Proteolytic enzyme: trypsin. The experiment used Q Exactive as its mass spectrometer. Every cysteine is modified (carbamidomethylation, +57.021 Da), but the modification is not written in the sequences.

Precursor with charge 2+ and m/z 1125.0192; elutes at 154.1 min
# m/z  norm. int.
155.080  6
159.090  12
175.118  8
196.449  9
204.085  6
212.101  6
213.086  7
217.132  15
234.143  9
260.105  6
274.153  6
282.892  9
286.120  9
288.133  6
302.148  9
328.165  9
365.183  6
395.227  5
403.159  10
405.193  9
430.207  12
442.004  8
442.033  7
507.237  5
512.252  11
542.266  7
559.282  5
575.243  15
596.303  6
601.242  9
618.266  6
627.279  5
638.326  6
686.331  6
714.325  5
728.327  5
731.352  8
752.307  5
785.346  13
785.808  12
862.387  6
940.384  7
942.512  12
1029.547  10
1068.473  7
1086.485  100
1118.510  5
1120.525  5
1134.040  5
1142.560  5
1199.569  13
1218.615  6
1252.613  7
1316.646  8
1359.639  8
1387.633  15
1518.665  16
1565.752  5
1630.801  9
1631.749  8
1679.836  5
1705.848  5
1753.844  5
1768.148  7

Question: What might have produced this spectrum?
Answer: MGPFGQIMGMIPGFGTDFMSK, 99%

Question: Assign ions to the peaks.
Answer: 155.080 is GP internal, 234.143 is y2, 286.120 is b3, 302.148 is GPF internal, 365.183 is y3, 430.207 is PFGQ internal, 512.252 is y4, 575.243 is PGFGTD internal, 601.242 is b6-NH3, 618.266 is b6, 627.279 is y5, 714.325 is b7-NH3, 728.327 is y6, 731.352 is b7, 785.346 is y7, 862.387 is b8, 1068.473 is y10-H2O, 1086.485 is y10, 1199.569 is y11, 1387.633 is y13, 1518.665 is y14, 1631.749 is y15